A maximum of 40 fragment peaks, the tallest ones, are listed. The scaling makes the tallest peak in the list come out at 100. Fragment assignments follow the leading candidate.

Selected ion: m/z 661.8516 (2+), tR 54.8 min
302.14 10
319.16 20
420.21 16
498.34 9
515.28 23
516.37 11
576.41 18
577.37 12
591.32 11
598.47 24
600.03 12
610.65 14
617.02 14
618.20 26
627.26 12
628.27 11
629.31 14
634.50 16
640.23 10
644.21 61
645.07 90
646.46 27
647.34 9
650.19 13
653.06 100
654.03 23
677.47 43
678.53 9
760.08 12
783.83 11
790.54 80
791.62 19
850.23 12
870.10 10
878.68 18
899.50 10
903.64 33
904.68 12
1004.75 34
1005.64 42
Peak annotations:
  576.41 y5
  677.47 y6
  790.54 y7
  903.64 y8
  1004.75 y9
  319.16 b3
  420.21 b4
  646.46 b6
  302.14 b3-NH3
  515.28 b5-H2O
  653.06 precursor-H2O^2+
  647.34 b6 13C
  678.53 y6 13C
  791.62 y7 13C
  904.68 y8 13C
Potential peptides:
1. NGFTILTDNTVK [90%]
Molecular formula: C58H95N15O20
Calculated mass: 1321.6878 Da
Share of listed intensity explained: 48%
Protein's organism: Butyrivibrio fibrisolvens
Observed mass: 1321.689 Da
Residues the ladder does not order: N1-F3, D8-K12

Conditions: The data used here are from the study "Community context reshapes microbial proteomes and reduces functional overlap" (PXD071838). Digestion was done with trypsin. Fragmented by CID. The fragment scans are low resolution (about ±0.5 m/z).